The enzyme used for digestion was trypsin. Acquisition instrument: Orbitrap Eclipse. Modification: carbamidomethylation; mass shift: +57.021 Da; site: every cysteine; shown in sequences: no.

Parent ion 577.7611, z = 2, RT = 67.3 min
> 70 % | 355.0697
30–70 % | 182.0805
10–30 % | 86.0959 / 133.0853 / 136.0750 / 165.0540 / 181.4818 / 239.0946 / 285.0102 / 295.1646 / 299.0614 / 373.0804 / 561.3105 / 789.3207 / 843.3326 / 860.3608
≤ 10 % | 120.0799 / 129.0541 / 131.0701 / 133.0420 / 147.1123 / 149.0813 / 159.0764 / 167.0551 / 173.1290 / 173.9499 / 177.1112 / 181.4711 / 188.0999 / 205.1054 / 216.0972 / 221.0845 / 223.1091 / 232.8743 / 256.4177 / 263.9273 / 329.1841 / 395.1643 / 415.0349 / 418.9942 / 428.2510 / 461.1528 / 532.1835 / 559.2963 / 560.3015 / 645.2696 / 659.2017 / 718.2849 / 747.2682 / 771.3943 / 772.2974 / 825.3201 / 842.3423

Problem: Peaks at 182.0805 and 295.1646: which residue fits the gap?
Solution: The observed gap, 113.0841, agrees with the residue mass of leucine or isoleucine (L/I), 113.0841.

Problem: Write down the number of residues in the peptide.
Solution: It contains 10 residues.

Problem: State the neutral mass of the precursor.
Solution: Mass (neutral) 1153.508 Da, computed as (m/z − 1.00728) × 2.

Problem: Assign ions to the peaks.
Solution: y1 at 182.0805 | y2 at 295.1646 | b2 at 216.0972 | b3 at 329.1841 | b6 at 718.2849 | b7 at 789.3207 | b8 at 860.3608 | b7-NH3 at 772.2974 | b8-H2O at 842.3423 | b8-NH3 at 843.3326 | a2 at 188.0999 | imm(L/I) at 86.0959 | imm(C(cam)) at 133.0420 | imm(Y) at 136.0750

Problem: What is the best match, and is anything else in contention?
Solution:
- SQICDNAALY 0.99

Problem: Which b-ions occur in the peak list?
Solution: b2, b3, b6, b7 and b8.

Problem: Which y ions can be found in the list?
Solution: y1 and y2.

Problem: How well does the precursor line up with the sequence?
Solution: The theoretical value, m/z 577.7610, yields a relative error of +0.2 ppm.

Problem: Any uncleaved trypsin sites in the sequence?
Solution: Zero.